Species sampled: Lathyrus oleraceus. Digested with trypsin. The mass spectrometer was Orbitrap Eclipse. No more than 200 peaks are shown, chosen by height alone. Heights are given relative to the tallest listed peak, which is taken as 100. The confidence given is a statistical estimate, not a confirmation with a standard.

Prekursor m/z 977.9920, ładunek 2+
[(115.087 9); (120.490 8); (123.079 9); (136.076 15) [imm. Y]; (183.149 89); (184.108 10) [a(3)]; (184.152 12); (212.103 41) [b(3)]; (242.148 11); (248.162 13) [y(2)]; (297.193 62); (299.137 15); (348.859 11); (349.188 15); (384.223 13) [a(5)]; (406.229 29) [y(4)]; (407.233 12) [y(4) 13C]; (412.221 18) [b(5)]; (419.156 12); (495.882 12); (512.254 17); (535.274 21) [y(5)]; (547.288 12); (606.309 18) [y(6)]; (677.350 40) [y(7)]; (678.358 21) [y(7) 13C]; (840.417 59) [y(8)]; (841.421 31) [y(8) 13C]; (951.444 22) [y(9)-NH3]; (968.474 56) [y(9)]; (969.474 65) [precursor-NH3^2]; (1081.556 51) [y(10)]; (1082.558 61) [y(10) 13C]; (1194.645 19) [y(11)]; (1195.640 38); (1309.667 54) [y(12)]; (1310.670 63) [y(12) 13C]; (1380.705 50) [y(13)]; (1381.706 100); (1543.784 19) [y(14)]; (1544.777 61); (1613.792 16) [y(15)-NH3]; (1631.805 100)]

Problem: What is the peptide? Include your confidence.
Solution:
#1 GGPISYADLIQYAAQ(deam)SATK (confidence 99%)

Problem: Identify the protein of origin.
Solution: Thylakoid lumenal 29 kDa protein (KIW84_022219, A0A9D4YA34, Pisum sativum), residues 178 to 196.